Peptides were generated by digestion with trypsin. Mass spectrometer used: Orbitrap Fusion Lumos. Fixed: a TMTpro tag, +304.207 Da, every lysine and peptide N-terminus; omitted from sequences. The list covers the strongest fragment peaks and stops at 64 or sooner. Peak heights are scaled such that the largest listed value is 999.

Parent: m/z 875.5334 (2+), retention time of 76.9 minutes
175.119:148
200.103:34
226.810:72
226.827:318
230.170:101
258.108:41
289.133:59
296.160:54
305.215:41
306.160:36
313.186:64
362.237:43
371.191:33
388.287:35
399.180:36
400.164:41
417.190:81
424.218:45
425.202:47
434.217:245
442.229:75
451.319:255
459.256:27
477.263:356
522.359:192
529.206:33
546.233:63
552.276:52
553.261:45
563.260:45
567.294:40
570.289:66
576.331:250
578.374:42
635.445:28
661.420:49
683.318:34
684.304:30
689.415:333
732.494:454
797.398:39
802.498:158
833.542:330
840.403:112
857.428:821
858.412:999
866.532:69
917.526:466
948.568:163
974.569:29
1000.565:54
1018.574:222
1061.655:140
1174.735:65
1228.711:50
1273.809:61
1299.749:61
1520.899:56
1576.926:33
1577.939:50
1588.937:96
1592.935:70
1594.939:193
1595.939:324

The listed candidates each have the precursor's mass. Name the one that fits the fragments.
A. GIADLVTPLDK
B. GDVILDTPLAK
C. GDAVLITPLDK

B.

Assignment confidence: firm, 99%
Assignments:
451.319: y1
522.359: y2
635.445: y3
732.494: y4
833.542: y5
948.568: y6
1061.655: y7
1174.735: y8
1273.809: y9
362.237: b1
477.263: b2
576.331: b3
689.415: b4
802.498: b5
917.526: b6
1018.574: b7
1228.711: b9
1299.749: b10
459.256: b2-H2O
1000.565: b7-H2O
661.420: a4
866.532: parent-H2O++
305.215: intact tag